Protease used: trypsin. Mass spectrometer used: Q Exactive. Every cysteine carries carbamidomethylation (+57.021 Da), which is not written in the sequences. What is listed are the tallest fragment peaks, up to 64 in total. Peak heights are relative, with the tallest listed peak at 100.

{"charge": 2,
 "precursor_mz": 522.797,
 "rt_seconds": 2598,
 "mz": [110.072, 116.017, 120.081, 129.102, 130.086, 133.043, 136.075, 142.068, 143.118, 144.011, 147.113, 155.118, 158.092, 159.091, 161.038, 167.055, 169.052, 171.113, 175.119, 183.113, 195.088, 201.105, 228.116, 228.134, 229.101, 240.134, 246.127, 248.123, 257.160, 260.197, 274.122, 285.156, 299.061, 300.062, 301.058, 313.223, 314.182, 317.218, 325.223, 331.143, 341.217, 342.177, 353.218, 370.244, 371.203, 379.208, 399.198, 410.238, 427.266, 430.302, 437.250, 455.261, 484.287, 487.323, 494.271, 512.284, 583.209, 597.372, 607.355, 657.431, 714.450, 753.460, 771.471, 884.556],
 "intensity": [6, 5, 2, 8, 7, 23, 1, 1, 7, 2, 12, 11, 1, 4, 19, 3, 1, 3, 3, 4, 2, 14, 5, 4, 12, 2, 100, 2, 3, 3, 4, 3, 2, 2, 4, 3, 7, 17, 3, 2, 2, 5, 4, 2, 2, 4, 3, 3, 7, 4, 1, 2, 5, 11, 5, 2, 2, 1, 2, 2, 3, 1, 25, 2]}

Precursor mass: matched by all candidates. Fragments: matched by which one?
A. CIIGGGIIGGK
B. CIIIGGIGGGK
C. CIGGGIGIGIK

Chosen: C (CIGGGIGIGIK). Count the b and y ions that match: 5 for A, 4 for B and 11 for C.

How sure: 99%
Annotated peaks: 129.10 y1-H2O, 130.09 y1-NH3, 133.04 a1, 143.12 internal IG-CO, 147.11 y1, 171.11 internal IG, 228.13 internal IGG, 246.13 a2, 260.20 y2, 274.12 b2, 285.16 internal IGGG, 317.22 y3, 331.14 b3, 341.22 internal GIGI, 430.30 y4, 487.32 y5, 657.43 y7, 714.45 y8, 771.47 y9, 884.56 y10